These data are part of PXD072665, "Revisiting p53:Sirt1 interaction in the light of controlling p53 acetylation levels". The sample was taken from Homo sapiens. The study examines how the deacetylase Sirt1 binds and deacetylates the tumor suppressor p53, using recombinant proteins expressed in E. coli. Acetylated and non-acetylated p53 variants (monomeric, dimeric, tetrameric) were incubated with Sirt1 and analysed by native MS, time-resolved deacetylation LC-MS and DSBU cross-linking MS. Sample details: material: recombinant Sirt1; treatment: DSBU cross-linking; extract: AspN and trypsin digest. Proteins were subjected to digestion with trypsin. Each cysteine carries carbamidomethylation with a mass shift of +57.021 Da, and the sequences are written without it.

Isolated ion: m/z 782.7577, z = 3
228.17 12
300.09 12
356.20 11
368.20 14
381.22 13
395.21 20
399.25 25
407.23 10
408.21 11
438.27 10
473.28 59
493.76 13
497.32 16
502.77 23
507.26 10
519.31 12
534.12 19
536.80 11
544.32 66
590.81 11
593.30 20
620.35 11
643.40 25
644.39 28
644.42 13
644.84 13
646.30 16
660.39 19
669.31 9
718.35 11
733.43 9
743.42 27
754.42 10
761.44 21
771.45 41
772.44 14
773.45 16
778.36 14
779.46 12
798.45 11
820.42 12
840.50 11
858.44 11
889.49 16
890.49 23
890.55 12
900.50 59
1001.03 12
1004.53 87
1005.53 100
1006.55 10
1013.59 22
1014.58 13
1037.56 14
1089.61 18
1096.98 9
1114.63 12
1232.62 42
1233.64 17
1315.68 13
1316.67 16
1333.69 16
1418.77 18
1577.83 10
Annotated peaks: 473.28 y4, 544.32 y5, 643.40 y6, 771.45 y7, 900.50 y8, 1013.59 y9, 1114.63 y10, 497.32 b4, 660.39 b5, 761.44 b6, 381.22 b6 2+, 889.49 b7, 1004.53 b8, 502.77 b8 2+, 1232.62 b10, 1333.69 b11, 399.25 y3-NH3, 754.42 y7-NH3, 743.42 b6-H2O, 493.76 b8-H2O 2+, 1315.68 b11-H2O, 1316.67 b11-NH3, 356.20 QVAG internal, 1005.53 b8 iso1
Sequences that fit: {"LLRNYTQN(deam)IDTLEQVAGIQR": 0.75, "LLRNYTQ(deam)NIDTLEQVAGIQR": 0.25}
Protein match: NAD-dependent protein deacetylase sirtuin-1 (SIRT1, Q96EB6) | Protein positions: 339-358 | Species: Homo sapiens | Precursor neutral mass: 2345.251 Da